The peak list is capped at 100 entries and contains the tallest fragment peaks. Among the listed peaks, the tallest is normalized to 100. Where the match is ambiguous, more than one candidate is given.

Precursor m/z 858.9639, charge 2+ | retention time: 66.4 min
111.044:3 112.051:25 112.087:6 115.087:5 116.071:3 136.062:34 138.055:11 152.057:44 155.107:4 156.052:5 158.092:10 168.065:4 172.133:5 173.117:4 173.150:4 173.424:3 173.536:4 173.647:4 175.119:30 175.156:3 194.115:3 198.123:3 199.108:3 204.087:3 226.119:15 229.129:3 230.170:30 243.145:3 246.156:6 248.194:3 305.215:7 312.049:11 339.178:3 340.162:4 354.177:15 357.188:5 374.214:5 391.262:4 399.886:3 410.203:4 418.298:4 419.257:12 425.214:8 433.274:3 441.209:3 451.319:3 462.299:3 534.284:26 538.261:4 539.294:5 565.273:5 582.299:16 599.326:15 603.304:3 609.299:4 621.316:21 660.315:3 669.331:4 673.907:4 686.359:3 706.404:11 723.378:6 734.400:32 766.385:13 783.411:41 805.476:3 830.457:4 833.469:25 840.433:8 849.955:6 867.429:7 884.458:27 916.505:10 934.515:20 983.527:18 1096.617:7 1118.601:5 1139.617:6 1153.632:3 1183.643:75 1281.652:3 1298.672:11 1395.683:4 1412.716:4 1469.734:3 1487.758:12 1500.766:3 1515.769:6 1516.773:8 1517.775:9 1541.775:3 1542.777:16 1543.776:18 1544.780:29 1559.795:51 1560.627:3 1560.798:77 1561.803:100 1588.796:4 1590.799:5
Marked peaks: 175.119 y1 +R, 246.156 y2 +A, 374.214 y3 +Q, 599.326 y5 +PQ, 686.359 y6 +S, 783.411 y7 +P, 884.458 y8 +T, 983.527 y9 +V, 1096.617 y10 +L, 1183.643 y11 +S, 1298.672 y12 +D, 419.257 b1 +(tmtpro)-N, 534.284 b2 +D, 621.316 b3 +S, 734.400 b4 +L, 833.469 b5 +V, 934.515 b6 +T, 1118.601 b8 +PS, 158.092 y1-17, 229.129 y2-17, 357.188 y3-17, 582.299 y5-17, 669.331 y6-17, 766.385 y7-17, 867.429 y8-17, 1281.652 y12-17, 603.304 b3-18, 916.505 b6-18, 391.262 a1, 706.404 a4, 805.476 a5, 849.955 precursor-18^2, 354.177 int. PQQ, 410.203 int. PSPQ, 425.214 int. PQQA, 441.209 int. SPQQ, 538.261 int. PSPQQ, 609.299 int. PSPQQA, 112.087 immonium R-17, 305.215 cleaved tag
Leading candidate: (tmtpro)-NDSLVTPSPQQAR, probability 0.99
PTMs: a TMTpro tag on the N-terminus
Molecular formula: C66[13C]7H122N20[15N]2O25
Monoisotopic mass: 1715.9127 Da
Precursor error: +0.3 ppm
Backbone bonds with an ion: 11 of 12
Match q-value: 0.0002
Source protein: Isoform 2 of Mitochondrial fission factor (MFF, Q9GZY8-2)
Location: 144-156
Neutral mass: 1715.913 Da
Residues whose order the peaks leave open: P9-Q10

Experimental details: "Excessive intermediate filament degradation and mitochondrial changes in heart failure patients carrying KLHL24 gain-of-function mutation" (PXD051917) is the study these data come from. Source species: Homo sapiens. The digesting enzyme was trypsin. Measured on Orbitrap Exploris 480 (HCD).